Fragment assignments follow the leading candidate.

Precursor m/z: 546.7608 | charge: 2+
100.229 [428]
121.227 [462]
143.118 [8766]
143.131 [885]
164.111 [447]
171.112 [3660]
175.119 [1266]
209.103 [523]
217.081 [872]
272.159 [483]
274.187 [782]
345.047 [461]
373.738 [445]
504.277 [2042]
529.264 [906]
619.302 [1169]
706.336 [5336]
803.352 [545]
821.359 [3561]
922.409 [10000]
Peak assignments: 143.118 -> a2; 171.112 -> b2; 175.119 -> y1; 217.081 -> internal TD; 272.159 -> b3; 274.187 -> y2; 504.277 -> y4; 619.302 -> y5; 706.336 -> y6; 803.352 -> y7-H2O; 821.359 -> y7; 922.409 -> y8
Peptide call: AVTDSDTEVR
Confidence in the match: 0.99
Modified residues: none; Formula: C43H73N13O20; Error: -2.2 ppm; Explained intensity: 89%; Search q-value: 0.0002; Source protein: Tryptophan--tRNA ligase (trpS, A0A4V1GMD9); Residues: 226-235

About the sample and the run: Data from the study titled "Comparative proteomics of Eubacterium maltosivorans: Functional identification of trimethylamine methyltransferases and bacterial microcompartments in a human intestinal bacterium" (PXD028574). Sample origin: Eubacterium maltosivorans. Cell pellets were sonicated, reduced (DTT), denatured (urea), alkylated (acrylamide), cleaned up by PAC on speedbeads, trypsin-digested overnight; peptides analysed by nanoLC-MS/MS on an Orbitrap Exploris 480. Experimental condition: material: cells; medium: basal medium with 2.5 g/L peptone and 2.5 g/L yeast extract; time: late exponential phase. Enzyme used for proteolysis: trypsin. Instrument: Orbitrap Exploris 480; fragmentation: HCD.